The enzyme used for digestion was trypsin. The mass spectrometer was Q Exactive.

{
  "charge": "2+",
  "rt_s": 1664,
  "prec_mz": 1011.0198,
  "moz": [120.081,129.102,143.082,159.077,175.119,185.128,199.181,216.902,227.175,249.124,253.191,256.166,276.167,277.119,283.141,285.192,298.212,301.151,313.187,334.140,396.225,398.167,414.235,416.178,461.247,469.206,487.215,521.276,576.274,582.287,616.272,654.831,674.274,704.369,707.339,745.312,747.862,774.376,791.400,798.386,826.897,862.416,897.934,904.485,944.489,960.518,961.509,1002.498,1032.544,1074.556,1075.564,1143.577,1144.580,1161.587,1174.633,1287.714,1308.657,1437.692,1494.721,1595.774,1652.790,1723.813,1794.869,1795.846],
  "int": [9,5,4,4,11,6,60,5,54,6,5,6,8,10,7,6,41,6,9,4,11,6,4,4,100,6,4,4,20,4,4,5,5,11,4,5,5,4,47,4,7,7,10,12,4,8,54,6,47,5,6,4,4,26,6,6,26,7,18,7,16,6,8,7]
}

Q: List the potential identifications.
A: IIAAGTGEFEAGISKDGQTR
Certainty: 0.99

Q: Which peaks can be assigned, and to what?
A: 461.25 = y4 | 199.18 = a2 | 227.18 = b2 | 961.51 = y9 | 791.40 = y7 | 1032.54 = y10 | 298.21 = b3 | 1308.66 = y12 | 1161.59 = y11 | 576.27 = y5 | 1494.72 = y14 | 1652.79 = y16 | 904.49 = y8 | 175.12 = y1 | 704.37 = y6 | 277.12 = int. EF | 897.93 = y18(2+) | 120.08 = imm(F) | 313.19 = int. IAAG | 1794.87 = y18 | 276.17 = y2 | 862.42 = y17(2+) | 1595.77 = y15 | 1437.69 = y13 | 826.90 = y16(2+) | 256.17 = int. IAA | 1723.81 = y17 | 301.15 = int. KDG | 1002.50 = parent-17(2+) | 185.13 = int. IA | 249.12 = int. EF-28 | 747.86 = y14(2+) | 654.83 = y12(2+) | 798.39 = y15(2+) | 159.08 = int. GT | 1144.58 = y11-18 13C | 1143.58 = y11-18 | 143.08 = int. AA | 334.14 = int. GEF | 774.38 = y7-17 | 944.49 = y9-17

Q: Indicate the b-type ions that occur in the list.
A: b2 and b3.

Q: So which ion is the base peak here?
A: The signal at m/z 461.247 is annotated y4: the last 4 residues (GQTR), charge 1+.